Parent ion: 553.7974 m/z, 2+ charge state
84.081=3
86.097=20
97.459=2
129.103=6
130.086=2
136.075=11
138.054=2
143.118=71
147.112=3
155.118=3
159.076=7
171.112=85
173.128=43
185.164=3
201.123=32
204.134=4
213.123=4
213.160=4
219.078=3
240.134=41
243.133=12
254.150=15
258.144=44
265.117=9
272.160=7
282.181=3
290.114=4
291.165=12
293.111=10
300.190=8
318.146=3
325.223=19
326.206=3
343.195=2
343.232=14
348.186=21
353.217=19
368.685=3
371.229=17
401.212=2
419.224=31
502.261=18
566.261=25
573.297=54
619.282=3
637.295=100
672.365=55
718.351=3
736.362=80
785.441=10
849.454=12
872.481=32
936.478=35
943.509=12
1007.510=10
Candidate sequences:
#1 VASLVAM[+15.9949]AGSGK, probability 99%
Theoretical neutral mass: 1105.5801 Da | Error: +0.1 ppm | Cleavages seen: 11 of 11 | Source protein: SnoaL-like domain-containing protein (CHLRE_09g399250v5, A0A2K3DCX7) | Location: 153-164 | Organism: Chlamydomonas reinhardtii | Observed mass: 1105.580 Da | Residues the ladder does not order: none
Assigned peaks: Imm-K-17 84.08, Imm-L/I 86.10, y1-18 129.10, y1-17 130.09, a2 143.12, y1 147.11, int AS 159.08, b2 171.11, int SL-28 173.13, int LV-28 185.16, int SL 201.12, y2 204.13, int LV 213.16, int AM[+15.9949] 219.08, b3-18 240.13, int ASL-18 254.15, b3 258.14, int ASL 272.16, int SLV-18 282.18, int AM[+15.9949]A 290.11, y3 291.17, int SLV 300.19, int VAM[+15.9949] 318.15, a4 343.23, y4 348.19, b4-18 353.22, y8^2 368.69, b4 371.23, y5-18 401.21, y5 419.22, y6-64 502.26, y6 566.26, y7-64 573.30, y7-18 619.28, y7 637.30, y8-64 672.37, y8-18 718.35, y8 736.36, y9 849.45, y10-64 872.48, y10 936.48, y11 1007.51

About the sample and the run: The specimen is from Chlamydomonas reinhardtii. The sample: material: soluble secretome of mating gametes; extract: SDS-PAGE gel slice, tryptic digest. Protein digestion was performed with trypsin. What were the spectra measured on? Orbitrap Fusion.